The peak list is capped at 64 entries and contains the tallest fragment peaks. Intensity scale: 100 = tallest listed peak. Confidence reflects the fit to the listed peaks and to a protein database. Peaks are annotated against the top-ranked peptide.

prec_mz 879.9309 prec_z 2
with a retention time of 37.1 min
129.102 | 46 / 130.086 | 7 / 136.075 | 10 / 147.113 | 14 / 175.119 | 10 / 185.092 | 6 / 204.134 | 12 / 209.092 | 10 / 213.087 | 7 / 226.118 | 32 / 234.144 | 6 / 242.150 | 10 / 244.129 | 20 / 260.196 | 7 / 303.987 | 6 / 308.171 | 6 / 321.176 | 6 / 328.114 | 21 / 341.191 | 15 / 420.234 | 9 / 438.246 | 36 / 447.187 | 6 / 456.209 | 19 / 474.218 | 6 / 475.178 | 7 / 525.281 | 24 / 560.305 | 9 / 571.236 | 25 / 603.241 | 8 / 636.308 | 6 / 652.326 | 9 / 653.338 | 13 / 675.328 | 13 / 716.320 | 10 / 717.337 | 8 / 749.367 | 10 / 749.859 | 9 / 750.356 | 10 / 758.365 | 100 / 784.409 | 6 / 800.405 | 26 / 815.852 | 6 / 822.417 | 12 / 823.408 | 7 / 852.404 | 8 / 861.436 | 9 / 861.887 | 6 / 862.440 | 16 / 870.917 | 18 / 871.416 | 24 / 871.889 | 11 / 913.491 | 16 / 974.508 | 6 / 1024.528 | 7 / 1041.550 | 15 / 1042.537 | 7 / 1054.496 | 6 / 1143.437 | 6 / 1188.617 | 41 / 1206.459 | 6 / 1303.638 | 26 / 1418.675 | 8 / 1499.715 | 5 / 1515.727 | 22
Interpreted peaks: 758.37 y13++, 129.10 y1-H2O+, 1188.62 y10+, 438.25 y4+, 226.12 b2-H2O+, 800.41 y7+, 1303.64 y11+, 571.24 b5+, 871.42 parent-NH3++, 525.28 y5+, 1515.73 y13+, 328.11 int(PDN(deam)), 244.13 b2+, 456.21 b4+, 870.92 parent-H2O++, 913.49 y8+, 341.19 y3+, 1041.55 y9+, 147.11 y1+, 653.34 y6+, 822.42 y14++, 204.13 y2+, 242.15 int(QL), 749.37 y13-H2O++, 750.36 y13-NH3++ isotope, 420.23 y4-H2O+, 652.33 y11++, 749.86 y13-NH3++, 603.24 int(PDN(deam)FQ), 213.09 int(PD), 1024.53 y9-NH3+, 130.09 y1-NH3+, 636.31 y6-NH3+, 185.09 int(SP)
Possible peptides:
1) DKPDN(deam)FQLFQSPHGK [almost certain, 99%]
Modified residues: deamidation on N5; Chemical formula: C79H115N21O25; Monoisotopic mass: 1757.8373 Da; Intensity explained: 74%; Backbone bonds with an ion: 13 of 14; Species: Bos taurus; Precursor neutral mass: 1757.847 Da

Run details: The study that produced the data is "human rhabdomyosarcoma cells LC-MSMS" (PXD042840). The origin of the sample is Homo sapiens. Conditions of this sample: run type: blank. The protein sample was treated with trypsin for digestion. How were the spectra acquired? On Q Exactive HF, using HCD.